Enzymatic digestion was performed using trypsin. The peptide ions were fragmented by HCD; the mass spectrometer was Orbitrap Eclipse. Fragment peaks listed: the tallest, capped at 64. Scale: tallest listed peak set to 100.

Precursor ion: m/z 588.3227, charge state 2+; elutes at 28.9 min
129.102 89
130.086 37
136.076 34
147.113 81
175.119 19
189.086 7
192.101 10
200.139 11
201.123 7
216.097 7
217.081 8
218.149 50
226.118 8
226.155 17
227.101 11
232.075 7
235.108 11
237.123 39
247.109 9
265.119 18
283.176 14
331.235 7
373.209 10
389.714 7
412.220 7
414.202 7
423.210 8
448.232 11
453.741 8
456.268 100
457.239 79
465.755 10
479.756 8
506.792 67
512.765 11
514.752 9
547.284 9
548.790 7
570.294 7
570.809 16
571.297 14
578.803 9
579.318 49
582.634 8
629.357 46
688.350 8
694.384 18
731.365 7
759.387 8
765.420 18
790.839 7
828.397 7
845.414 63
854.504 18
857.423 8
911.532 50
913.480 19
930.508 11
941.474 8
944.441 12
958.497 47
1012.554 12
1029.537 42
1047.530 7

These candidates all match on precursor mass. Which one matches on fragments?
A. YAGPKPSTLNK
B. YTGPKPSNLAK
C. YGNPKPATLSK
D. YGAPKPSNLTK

Answer: B (YTGPKPSNLAK). b and y ions that find a matching peak: 4 for A, 16 for B, 3 for C and 3 for D.

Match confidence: 99%
Fragment matches:
y1-18: 129.102
y1-17: 130.086
imm. Y: 136.076
y1: 147.113
y2-18: 200.139
y2-17: 201.123
y2: 218.149
int PK: 226.155
a2: 237.123
b2-18: 247.109
b2: 265.119
int GPK: 283.176
y3: 331.235
int PSNL: 412.220
b8-18^2+: 414.202
b8^2+: 423.210
y9^2+: 456.268
b9^2+: 479.756
y10^2+: 506.792
b5: 547.284
p-18^2+: 579.318
y6: 629.357
b7: 731.365
b8-17: 828.397
b8: 845.414
y8: 854.504
y9: 911.532
a9: 930.508
b9-17: 941.474
b9: 958.497
b10: 1029.537